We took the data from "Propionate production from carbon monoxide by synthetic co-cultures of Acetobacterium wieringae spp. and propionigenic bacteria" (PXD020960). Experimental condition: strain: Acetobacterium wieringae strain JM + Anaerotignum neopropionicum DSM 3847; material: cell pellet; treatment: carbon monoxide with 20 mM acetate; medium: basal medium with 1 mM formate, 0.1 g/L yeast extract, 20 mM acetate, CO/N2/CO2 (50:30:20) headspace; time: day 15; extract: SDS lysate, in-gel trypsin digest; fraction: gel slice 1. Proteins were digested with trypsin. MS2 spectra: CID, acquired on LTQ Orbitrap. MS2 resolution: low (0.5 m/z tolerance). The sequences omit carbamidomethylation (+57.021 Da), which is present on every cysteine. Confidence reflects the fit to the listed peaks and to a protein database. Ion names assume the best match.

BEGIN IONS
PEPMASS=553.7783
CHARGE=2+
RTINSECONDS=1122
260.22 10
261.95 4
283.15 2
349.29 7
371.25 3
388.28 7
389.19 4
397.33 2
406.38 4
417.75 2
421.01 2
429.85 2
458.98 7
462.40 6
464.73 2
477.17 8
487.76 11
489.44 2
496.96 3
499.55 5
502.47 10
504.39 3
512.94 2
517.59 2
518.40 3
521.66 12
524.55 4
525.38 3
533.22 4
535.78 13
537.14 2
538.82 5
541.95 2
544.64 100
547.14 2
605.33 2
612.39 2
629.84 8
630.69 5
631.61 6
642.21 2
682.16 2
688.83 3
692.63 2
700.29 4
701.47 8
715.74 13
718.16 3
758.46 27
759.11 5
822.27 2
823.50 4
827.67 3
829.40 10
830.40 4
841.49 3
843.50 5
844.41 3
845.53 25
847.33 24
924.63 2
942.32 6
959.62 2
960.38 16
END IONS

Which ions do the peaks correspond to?
* 260.22 = y2
* 502.47 = y4
* 758.46 = y7
* 845.53 = y8
* 349.29 = b4
* 477.17 = b6
* 605.33 = b7
* 847.33 = b9
* 960.38 = b10
* 612.39 = y5-H2O
* 487.76 = y9-H2O++
* 700.29 = b8-H2O
* 829.40 = b9-H2O
* 544.64 = precursor-H2O++

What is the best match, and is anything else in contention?
1) GGM[Oxidation]SGAQLEIK [99%]